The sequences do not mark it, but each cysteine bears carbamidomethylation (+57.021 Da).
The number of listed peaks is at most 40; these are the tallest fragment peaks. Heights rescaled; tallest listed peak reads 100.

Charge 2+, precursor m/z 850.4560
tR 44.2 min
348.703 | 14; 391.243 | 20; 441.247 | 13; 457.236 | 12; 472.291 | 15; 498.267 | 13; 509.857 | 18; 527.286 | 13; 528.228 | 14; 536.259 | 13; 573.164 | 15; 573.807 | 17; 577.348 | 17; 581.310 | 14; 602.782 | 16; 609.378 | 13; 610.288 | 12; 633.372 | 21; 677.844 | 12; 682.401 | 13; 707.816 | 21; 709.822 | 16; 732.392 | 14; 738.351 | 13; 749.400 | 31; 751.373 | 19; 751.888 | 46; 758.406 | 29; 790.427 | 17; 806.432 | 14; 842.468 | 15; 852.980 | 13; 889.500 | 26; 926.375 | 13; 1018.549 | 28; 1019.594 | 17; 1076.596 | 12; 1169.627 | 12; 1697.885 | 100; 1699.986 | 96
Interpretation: ALQQLQEQQLEMLK
Est. probability: 90%
Mods: none; Calculated monoisotopic mass: 1698.8975 Da; Mass error: -0.0 ppm; Explained intensity: 25%; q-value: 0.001; Residues the ladder does not order: A1-L2, L10-E11, M12-K14
Marked peaks:
mz,ion
391.243,y3+
633.372,y5+
889.500,y7+
1018.549,y8+
573.807,y9++
758.406,y12++
441.247,b4+
682.401,b6+
749.400,y12-H2O++
806.432,y13-NH3++

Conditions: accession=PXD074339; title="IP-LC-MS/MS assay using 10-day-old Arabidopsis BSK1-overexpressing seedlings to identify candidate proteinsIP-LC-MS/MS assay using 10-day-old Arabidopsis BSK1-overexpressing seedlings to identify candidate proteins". Sample from Arabidopsis thaliana. Seedling proteins extracted in sucrose/Tris buffer, anti-GFP magnetic bead immunoprecipitation, DTT reduction, iodoacetamide alkylation, trypsin digestion; Easy-nLC 1200 coupled to timsTOF Pro LC-MS/MS. Sample conditions: material: seedlings; time: 10 days; extract: anti-GFP immunoprecipitation. Protease for the digest: trypsin. The spectra come from timsTOF Pro, and fragmentation was by CID.